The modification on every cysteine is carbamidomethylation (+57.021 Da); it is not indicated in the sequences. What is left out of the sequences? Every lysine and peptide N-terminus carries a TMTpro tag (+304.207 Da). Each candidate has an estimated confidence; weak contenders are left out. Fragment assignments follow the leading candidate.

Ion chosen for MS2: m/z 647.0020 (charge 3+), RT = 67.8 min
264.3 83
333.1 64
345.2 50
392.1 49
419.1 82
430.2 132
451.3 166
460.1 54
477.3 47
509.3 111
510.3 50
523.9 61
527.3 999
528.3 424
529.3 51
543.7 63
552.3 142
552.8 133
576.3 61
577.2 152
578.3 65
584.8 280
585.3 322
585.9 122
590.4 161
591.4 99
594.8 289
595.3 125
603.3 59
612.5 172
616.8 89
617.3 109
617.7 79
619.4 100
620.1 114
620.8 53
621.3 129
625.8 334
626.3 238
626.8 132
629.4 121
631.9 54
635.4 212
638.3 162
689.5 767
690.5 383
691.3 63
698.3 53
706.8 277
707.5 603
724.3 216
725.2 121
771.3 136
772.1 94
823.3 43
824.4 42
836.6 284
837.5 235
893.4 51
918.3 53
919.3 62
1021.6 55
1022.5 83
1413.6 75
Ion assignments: y(5)+ (527.3) | b(4)+ (689.5) | y(5)+ isotope (528.3) | b(4)+ isotope (690.5) | y(11)++ (625.8) | b(5)+ (836.6) | b(8)++ (584.8) | b(10)++ (706.8) | y(6)-H2O+ (638.3) | b(3)+ (590.4) | y(10)++ (552.3) | y(7)+ (771.3) | y(4)+ (430.2) | y(5)-H2O+ (509.3) | y(11)-H2O++ (616.8) | y(5)++ (264.3) | y(3)+ (333.1) | y(9)++ (523.9) | b(7)+ (1021.6) | y(8)+ (918.3) | b(6)+ (893.4) | b(2)+ (477.3)
Potential peptides: {"TALVFGQM(ox)DEPPGTR": "99%"}
PTMs: oxidation on M8 | Molecular formula: C78[13C]7H136N20[15N]2O27S | Precursor error: +0.0 ppm | Bonds covered: 10 of 14 | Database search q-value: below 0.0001 | Source protein: ATP synthase subunit beta (atpD, A0ABY3WJ22) | Position in protein: 219-233 | Taxon: Streptomyces formicae | Order not fixed by the main ion series: T1-A2, D9-E10, G13-R15

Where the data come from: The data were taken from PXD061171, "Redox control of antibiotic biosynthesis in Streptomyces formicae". Sample source (organism): Streptomyces formicae. Experimental condition: material: whole-cell biomass; medium: SFM agar; time: 5 days growth. Digestion: trypsin. The spectra come from Orbitrap Eclipse, and fragmentation was by CID. Fragment tolerance: 0.5 m/z.